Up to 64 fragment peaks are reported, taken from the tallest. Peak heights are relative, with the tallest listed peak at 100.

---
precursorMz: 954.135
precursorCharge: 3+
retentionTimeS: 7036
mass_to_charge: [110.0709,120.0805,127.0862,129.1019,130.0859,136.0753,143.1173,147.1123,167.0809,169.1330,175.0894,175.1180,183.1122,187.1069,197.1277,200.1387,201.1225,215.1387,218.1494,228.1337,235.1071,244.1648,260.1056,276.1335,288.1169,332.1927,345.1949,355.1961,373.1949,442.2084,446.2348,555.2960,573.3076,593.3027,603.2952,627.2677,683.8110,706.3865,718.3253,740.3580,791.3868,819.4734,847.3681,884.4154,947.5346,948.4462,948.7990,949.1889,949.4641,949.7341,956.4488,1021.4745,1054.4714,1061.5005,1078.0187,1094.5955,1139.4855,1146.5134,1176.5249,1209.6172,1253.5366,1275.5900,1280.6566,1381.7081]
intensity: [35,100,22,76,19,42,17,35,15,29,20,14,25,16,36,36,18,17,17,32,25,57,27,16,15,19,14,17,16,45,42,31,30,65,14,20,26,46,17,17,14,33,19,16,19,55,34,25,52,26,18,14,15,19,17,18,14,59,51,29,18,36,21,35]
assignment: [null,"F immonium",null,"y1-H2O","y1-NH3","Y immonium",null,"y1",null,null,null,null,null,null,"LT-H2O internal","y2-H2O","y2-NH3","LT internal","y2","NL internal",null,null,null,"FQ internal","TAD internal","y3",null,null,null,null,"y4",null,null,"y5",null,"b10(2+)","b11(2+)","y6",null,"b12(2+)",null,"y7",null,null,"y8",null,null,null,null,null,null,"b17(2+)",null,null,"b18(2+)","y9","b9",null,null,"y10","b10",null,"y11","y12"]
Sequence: LKM[+15.9949]EEYDDVNLLTADFQLLFNNAK
Conf.: almost certain
Formula: C128H198N30O42S; Taxon: Homo sapiens; Precursor neutral mass: 2859.383 Da; Residues whose order the peaks leave open: L1-V9

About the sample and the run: Material from Homo sapiens was analysed. The sample: strain: Expi293F; material: purified recombinant PBAF complex bound to acetylated nucleosome; treatment: DSS cross-linking with ADP-BeF3. The proteins had been digested by trypsin. Recorded with HCD fragmentation (instrument: Q Exactive).